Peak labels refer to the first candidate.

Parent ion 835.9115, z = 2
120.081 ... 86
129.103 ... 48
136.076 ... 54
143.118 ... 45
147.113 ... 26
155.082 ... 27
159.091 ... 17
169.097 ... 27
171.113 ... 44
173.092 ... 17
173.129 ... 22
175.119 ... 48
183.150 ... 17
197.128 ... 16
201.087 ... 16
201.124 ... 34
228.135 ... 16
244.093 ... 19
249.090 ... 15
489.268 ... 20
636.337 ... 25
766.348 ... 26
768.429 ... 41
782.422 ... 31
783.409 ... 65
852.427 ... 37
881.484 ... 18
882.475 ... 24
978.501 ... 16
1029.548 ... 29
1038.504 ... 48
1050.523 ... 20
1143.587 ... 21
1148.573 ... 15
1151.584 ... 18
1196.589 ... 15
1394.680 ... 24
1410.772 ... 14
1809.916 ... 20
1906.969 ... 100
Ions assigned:
  175.119 y1 +R
  852.427 y7
  1038.504 y8 +W
  1151.584 y9 +L
  1394.680 y11 +NE
  136.076 Y immonium
  159.091 W immonium
Likeliest peptide: LYNELWYETLGNR
Match confidence: 0.90
Other possibilities: nothing close
Modifications: none
Chemical formula: C77H111N19O23
Error: -0.9 ppm
Backbone bonds with an ion: 5 of 12
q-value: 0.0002
Organism: Streptomyces rimosus
Stretches of unproven order: L1-Y2, N3-E4, Y7-N12

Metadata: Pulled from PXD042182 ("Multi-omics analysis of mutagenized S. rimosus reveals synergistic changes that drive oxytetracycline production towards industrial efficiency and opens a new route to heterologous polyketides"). Biological source: Streptomyces rimosus subsp. rimosus. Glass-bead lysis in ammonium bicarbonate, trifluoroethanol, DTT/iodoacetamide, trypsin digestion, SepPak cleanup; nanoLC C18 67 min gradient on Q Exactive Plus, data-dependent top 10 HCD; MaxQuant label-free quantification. Sample conditions: material: cells. enzyme=trypsin. Peaks come from MaxQuant's processed lists, in which most multiply charged fragments are given as 1+.